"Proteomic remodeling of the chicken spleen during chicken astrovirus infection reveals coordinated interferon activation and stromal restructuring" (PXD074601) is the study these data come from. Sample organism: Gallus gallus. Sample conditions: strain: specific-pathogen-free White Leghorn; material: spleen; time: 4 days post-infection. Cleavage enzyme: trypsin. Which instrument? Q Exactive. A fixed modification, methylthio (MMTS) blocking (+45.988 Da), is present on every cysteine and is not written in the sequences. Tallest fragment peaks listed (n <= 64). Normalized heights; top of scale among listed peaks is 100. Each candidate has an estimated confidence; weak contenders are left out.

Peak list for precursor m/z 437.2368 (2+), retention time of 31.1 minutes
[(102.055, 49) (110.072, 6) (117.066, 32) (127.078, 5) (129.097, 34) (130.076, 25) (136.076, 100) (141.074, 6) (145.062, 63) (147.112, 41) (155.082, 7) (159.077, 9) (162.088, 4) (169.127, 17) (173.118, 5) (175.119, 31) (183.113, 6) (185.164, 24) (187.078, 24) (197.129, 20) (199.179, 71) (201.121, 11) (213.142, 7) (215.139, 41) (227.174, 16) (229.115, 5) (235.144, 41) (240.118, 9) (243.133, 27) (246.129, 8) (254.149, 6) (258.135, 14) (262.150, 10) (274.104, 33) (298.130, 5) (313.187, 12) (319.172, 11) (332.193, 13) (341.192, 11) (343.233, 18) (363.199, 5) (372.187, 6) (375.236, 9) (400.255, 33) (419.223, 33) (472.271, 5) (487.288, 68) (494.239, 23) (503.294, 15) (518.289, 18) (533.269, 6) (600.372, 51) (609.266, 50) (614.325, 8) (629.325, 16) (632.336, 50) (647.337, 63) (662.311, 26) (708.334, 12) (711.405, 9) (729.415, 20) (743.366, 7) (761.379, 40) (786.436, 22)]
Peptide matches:
#1 SGELSGPVK (99%)
Elemental formula: C37H64N10O14
Calculated mass: 872.4603 Da
Mass error: -1.5 ppm
Matched intensity: 33%
Bond coverage: 7 of 8
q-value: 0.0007
Measured neutral mass: 872.459 Da
Fragment assignments: [(102.055, "imm E"), (117.066, "a2"), (145.062, "b2"), (147.112, "y1"), (235.144, "y5-H2O++"), (254.149, "int. GPV"), (274.104, "b3"), (343.233, "y3"), (400.255, "y4"), (487.288, "y5"), (600.372, "y6"), (711.405, "y7-H2O"), (729.415, "y7"), (786.436, "y8")]